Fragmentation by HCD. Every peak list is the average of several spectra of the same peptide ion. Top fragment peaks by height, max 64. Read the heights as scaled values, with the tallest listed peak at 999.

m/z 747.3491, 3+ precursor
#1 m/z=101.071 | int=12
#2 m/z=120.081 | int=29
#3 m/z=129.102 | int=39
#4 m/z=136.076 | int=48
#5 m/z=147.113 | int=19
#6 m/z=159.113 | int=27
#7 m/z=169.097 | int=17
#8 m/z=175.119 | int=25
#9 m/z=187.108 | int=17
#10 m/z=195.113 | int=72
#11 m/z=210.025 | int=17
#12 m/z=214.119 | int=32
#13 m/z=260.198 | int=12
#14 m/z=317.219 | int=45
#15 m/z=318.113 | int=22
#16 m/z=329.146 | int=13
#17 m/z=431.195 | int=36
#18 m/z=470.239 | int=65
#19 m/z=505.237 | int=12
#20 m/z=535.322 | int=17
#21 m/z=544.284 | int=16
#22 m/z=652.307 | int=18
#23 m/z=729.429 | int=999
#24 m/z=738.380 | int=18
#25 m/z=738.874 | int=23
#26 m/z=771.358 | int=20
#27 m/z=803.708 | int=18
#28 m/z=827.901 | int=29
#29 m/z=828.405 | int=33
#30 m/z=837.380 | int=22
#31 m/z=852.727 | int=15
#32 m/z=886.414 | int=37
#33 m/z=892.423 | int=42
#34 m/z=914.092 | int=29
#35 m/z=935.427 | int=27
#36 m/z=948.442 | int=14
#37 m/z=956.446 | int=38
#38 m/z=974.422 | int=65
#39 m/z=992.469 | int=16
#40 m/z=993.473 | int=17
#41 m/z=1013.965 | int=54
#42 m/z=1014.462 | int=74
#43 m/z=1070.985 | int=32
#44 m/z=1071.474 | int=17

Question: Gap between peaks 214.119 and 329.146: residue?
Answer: The peaks are 115.027 apart, matching aspartate (D) with residue mass 115.027.

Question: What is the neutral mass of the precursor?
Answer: It is 2239.025 Da, since (m/z − 1.00728) × 3 gives that value.

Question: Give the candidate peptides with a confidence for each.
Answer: VNDQEISRGQFENAFNSER
Confidence: 0.99

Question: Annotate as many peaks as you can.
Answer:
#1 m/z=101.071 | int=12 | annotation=imm Q
#2 m/z=120.081 | int=29 | annotation=imm F
#3 m/z=129.102 | int=39 | annotation=unassigned
#4 m/z=136.076 | int=48 | annotation=unassigned
#5 m/z=147.113 | int=19 | annotation=unassigned
#6 m/z=159.113 | int=27 | annotation=unassigned
#7 m/z=169.097 | int=17 | annotation=unassigned
#8 m/z=175.119 | int=25 | annotation=y1
#9 m/z=187.108 | int=17 | annotation=unassigned
#10 m/z=195.113 | int=72 | annotation=unassigned
#11 m/z=210.025 | int=17 | annotation=unassigned
#12 m/z=214.119 | int=32 | annotation=b2
#13 m/z=260.198 | int=12 | annotation=unassigned
#14 m/z=317.219 | int=45 | annotation=unassigned
#15 m/z=318.113 | int=22 | annotation=unassigned
#16 m/z=329.146 | int=13 | annotation=b3
#17 m/z=431.195 | int=36 | annotation=unassigned
#18 m/z=470.239 | int=65 | annotation=unassigned
#19 m/z=505.237 | int=12 | annotation=y4
#20 m/z=535.322 | int=17 | annotation=unassigned
#21 m/z=544.284 | int=16 | annotation=unassigned
#22 m/z=652.307 | int=18 | annotation=y5
#23 m/z=729.429 | int=999 | annotation=unassigned
#24 m/z=738.380 | int=18 | annotation=unassigned
#25 m/z=738.874 | int=23 | annotation=unassigned
#26 m/z=771.358 | int=20 | annotation=y13^2
#27 m/z=803.708 | int=18 | annotation=unassigned
#28 m/z=827.901 | int=29 | annotation=y14^2
#29 m/z=828.405 | int=33 | annotation=y14^2 13C
#30 m/z=837.380 | int=22 | annotation=y7
#31 m/z=852.727 | int=15 | annotation=unassigned
#32 m/z=886.414 | int=37 | annotation=unassigned
#33 m/z=892.423 | int=42 | annotation=y15^2
#34 m/z=914.092 | int=29 | annotation=unassigned
#35 m/z=935.427 | int=27 | annotation=unassigned
#36 m/z=948.442 | int=14 | annotation=unassigned
#37 m/z=956.446 | int=38 | annotation=y16^2
#38 m/z=974.422 | int=65 | annotation=unassigned
#39 m/z=992.469 | int=16 | annotation=unassigned
#40 m/z=993.473 | int=17 | annotation=unassigned
#41 m/z=1013.965 | int=54 | annotation=y17^2
#42 m/z=1014.462 | int=74 | annotation=y17^2 13C
#43 m/z=1070.985 | int=32 | annotation=y18^2
#44 m/z=1071.474 | int=17 | annotation=y18^2 13C

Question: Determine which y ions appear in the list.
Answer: y1, y4, y5, y7, y13, y14, y15, y16, y17 and y18.

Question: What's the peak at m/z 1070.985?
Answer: At m/z 1070.985 the ion is y18^2, which denotes the last 18 residues (NDQEISRGQFENAFNSER), charge 2+.